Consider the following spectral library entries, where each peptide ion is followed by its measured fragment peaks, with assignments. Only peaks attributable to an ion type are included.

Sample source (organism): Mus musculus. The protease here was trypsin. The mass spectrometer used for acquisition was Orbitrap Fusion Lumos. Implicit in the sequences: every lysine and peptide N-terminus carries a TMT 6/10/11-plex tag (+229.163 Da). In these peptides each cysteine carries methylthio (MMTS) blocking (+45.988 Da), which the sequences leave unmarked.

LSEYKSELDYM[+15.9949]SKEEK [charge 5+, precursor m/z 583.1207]
102.05 13 imm(E)
136.08 44 imm(Y)
230.17 100 whole tag
376.28 29 y1
496.31 19 y4++
505.32 13 y2
539.83 79 y5++
540.33 81 b5++
559.33 22 b3
574.84 17 b6-H2O++
581.35 29 y6-CH4SO++
613.35 23 y6++
634.36 29 y3
648.37 66 b7++
762.42 95 b9++
Conf.: 0.99

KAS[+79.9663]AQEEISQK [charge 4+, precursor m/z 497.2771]
102.05 10 imm(E)
216.10 5 internal-SQ
230.17 22 whole tag
244.16 10 y2-NH3++
287.67 6 y3-NH3++
329.74 6 b2++
364.25 21 b3-H3PO4++
376.28 81 y1
399.76 50 b4-H3PO4++
413.23 4 b3++
448.75 5 b4++
463.79 33 b5-H3PO4++
486.32 6 y2-H2O
487.31 23 y2-NH3
504.33 44 y2
512.78 25 b5++
528.32 63 b6-H3PO4++
568.79 6 b6-NH3++
573.35 9 y3-H2O
574.34 9 y3-NH3
577.30 40 b6++
591.37 90 y3
592.84 100 b7-H3PO4++
641.82 64 b7++
649.38 9 b8-H3PO4++
692.90 4 b9-H3PO4++
704.45 9 y4
Conf.: 0.99